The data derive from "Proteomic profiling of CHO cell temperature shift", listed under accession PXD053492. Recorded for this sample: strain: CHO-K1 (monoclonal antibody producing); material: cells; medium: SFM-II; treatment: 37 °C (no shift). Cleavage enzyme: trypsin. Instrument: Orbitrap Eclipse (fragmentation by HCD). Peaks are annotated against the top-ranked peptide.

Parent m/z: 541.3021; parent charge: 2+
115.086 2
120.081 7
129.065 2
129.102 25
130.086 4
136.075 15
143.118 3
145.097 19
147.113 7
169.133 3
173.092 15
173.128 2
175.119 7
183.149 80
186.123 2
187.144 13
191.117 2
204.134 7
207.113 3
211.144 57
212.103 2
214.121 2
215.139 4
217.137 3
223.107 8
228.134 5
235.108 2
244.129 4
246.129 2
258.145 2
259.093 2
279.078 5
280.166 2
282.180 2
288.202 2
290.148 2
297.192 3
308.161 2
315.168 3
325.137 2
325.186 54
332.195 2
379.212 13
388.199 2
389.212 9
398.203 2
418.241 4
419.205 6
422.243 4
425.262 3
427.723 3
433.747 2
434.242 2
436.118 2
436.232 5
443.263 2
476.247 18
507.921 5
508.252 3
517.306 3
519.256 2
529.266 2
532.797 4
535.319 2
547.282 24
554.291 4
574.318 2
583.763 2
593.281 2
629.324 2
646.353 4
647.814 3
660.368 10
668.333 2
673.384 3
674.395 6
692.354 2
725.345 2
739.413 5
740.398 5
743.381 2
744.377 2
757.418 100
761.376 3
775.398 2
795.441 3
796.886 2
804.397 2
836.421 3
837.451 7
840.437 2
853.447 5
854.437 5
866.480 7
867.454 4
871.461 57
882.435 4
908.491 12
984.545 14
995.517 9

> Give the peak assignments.
147.11: y(1)
204.13: y(2)
332.20: y(3)
389.21: y(4)
476.25: y(5)
547.28: y(6)
660.37: y(7)
757.42: y(8)
379.21: y(8)++
871.46: y(9)
436.23: y(9)++
984.55: y(10)
211.14: b(2)
325.19: b(3)
422.24: b(4)
535.32: b(5)
129.10: y(1)-H2O
130.09: y(1)-NH3
186.12: y(2)-H2O
315.17: y(3)-NH3
529.27: y(6)-H2O
739.41: y(8)-H2O
740.40: y(8)-NH3
853.45: y(9)-H2O
854.44: y(9)-NH3
427.72: y(9)-NH3++
308.16: b(3)-NH3
517.31: b(5)-H2O
183.15: a(2)
297.19: a(3)
532.80: prec-NH3++
212.10: internal-NP
228.13: internal-LN
282.18: internal-PLA
554.29: internal-PLASGQ

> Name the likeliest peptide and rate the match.
PLNPLASGQGK
ID confidence: 90%
Close rivals: LPPAGGISDVR (confidence 5%)

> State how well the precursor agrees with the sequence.
-2.9 ppm, based on a calculated m/z of 541.3037.

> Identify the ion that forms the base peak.
Identity of m/z 757.418: y(8) - the last 8 residues (PLASGQGK), charge 1+.